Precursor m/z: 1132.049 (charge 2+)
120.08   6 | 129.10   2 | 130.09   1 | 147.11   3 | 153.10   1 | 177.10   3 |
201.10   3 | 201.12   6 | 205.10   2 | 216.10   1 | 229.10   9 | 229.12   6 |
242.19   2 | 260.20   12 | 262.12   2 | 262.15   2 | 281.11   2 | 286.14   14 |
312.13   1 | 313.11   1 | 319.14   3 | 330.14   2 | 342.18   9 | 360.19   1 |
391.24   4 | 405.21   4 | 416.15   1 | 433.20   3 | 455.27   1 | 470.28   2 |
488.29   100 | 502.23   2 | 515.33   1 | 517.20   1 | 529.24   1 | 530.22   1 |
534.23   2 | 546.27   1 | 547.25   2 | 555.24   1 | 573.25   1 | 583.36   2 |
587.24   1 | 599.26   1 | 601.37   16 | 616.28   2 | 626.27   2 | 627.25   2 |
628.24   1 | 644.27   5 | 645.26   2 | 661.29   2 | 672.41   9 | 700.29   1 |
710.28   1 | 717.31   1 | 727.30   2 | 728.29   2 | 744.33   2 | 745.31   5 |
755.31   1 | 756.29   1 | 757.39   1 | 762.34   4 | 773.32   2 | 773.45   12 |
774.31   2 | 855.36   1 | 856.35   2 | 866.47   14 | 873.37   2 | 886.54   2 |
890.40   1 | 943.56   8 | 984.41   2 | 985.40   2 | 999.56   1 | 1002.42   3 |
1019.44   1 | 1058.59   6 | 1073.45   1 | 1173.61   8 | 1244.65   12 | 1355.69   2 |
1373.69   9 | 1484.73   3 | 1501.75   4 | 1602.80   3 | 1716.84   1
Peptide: DLGFNNTQEADDGLTALPMLK
Confidence: 99%
Modifications: none
Elemental formula: C97H155N25O35S
Theoretical neutral mass: 2262.0838 Da
Matched intensity: 83%
Bond coverage: 19 of 20
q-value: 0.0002
Source protein: Chemotaxis protein CheY-3 (VC_2065, Q9KQD5)
Location: 30-50
Order taken from the database: D1-L2
Fragment assignments: 488.29 y4; 601.37 y5; 286.14 b3; 1244.65 y12; 773.45 y7; 260.20 y2; 1373.69 y13; 229.10 int. PM; 672.41 y6; 342.18 int. LPM; 943.56 y9; 1173.61 y11; 120.08 immonium F; 201.12 a2; 1058.59 y10; 229.12 b2; 745.31 b7-NH3; 644.27 b6-NH3; 391.24 y3; 405.21 a4; 762.34 b7; 1501.75 y14; 147.11 y1; 1602.80 y15; 1484.73 y14-NH3; 433.20 b4; 319.14 int. GFN; 201.10 int. PM-CO; 177.10 int. GF-CO; 1002.42 b9-NH3; 470.28 y4-H2O; 129.10 y1-H2O; 547.25 b5; 661.29 b6; 330.14 int. NNT; 744.33 b7-H2O; 873.37 b8-NH3; 205.10 int. GF; 262.12 int. FN; 242.19 y2-H2O; 1355.69 y13-H2O; 886.54 y8; 1716.84 y16; 530.22 b5-NH3; 529.24 b5-H2O; 1019.44 b9; 216.10 int. NT; 1073.45 b10-NH3; 312.13 int. NNT-H2O; 130.09 y1-NH3; 890.40 b8; 455.27 int. LPML

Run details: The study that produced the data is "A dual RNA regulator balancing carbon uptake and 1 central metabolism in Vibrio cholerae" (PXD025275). The sample material stems from Vibrio cholerae O1 biovar El Tor str. N16961. Protease used: trypsin. Instrument used: Q Exactive Plus. Fragmentation used: HCD.